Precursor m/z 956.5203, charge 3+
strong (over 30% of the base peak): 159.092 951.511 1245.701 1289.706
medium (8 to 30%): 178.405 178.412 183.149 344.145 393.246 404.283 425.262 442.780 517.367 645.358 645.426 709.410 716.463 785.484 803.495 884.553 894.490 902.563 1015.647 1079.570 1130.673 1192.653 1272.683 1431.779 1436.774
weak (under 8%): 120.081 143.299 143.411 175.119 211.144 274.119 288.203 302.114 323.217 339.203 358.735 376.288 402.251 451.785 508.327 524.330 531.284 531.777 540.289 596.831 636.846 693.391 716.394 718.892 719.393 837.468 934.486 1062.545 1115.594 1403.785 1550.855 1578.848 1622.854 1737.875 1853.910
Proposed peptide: [TMTpro]-VLQASVLDDWFPLQGGQGQVHLR [very high]
Monoisotopic mass: 2866.5415 Da | Backbone bonds with an ion: 21 of 22 | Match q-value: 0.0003 | Protein match: Extended synaptotagmin-1 (ESYT1, Q9BSJ8) | Taxon: Homo sapiens | Precursor neutral mass: 2866.539 Da
Assigned peaks:
  175.119 y1
  288.203 y2
  425.262 y3
  524.330 y4
  709.410 y6
  837.468 y7
  894.490 y8
  951.511 y9
  1079.570 y10
  540.289 y10²⁺
  1192.653 y11
  596.831 y11²⁺
  1289.706 y12
  645.358 y12²⁺
  1436.774 y13
  718.892 y13²⁺
  1622.854 y14
  1737.875 y15
  404.283 b1
  517.367 b2
  645.426 b3
  716.463 b4
  803.495 b5
  902.563 b6
  1015.647 b7
  1130.673 b8
  1245.701 b9
  1431.779 b10
  1578.848 b11
  934.486 y9-NH3
  1062.545 y10-NH3
  531.777 y10-NH3²⁺
  1272.683 y12-NH3
  636.846 y12-NH3²⁺
  785.484 b5-H2O
  884.553 b6-H2O
  376.288 a1
  1403.785 a10
  1550.855 a11
  183.149 int. PL-CO
  211.144 int. PL
  274.119 int. DW-CO
  302.114 int. DW
  339.203 int. PLQ
  344.145 int. LDD
  120.081 Imm-F
  159.092 Imm-W
  719.393 y13²⁺ iso1

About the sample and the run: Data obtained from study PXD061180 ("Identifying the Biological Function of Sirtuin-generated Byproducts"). The analysed material came from Homo sapiens. Cleavage enzyme: trypsin. Note that the data were acquired on Orbitrap Fusion Lumos with HCD fragmentation.